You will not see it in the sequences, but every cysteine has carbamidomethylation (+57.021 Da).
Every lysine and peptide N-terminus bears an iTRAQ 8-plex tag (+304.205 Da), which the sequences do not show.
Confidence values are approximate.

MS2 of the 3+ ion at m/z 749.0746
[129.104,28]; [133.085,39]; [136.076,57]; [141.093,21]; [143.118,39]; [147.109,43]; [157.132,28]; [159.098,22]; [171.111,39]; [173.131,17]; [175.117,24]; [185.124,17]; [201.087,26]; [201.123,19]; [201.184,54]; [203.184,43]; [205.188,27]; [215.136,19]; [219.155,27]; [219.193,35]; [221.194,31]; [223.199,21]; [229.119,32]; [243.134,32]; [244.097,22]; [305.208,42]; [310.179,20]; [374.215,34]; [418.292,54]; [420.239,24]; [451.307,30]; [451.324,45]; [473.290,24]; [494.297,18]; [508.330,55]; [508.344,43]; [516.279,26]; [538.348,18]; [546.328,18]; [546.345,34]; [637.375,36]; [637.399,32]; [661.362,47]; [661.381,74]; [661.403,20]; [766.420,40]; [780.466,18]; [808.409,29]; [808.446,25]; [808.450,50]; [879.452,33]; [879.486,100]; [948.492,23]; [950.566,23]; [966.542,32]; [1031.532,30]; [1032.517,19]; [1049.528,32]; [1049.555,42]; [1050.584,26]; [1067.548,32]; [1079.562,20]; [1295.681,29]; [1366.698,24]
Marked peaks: 879.486 b5 | 661.381 b3 | 418.292 b1 | 808.450 b4 | 451.324 y1 | 508.344 y2 | 1049.555 b7-H2O | 766.420 y4 | 637.375 y3 | 546.345 b2 | 1067.548 b7 | 1295.681 b9 | 1366.698 b10 | 948.492 b6-H2O
Possible identities:
1) LQDFASTVEALEEGK	99%
PTMs: only the fixed ones | Formula: C85[13C]14H161N23[15N]2O33 | Calculated monoisotopic mass: 2244.2099 Da | Precursor error: -3.5 ppm | Explained intensity: 30% | Cleavages seen: 12 of 14 | Taxon: Felis catus | Measured neutral mass: 2244.202 Da | Order not shown by the fragments: S6-T7, V8-E9

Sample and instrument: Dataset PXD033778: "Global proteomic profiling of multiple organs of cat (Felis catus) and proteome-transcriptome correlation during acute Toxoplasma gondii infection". Sample source (organism): Felis catus. The sample: time: 7 days post-infection. Peptides were produced with trypsin as the protease. What were the spectra measured on? TripleTOF 5600.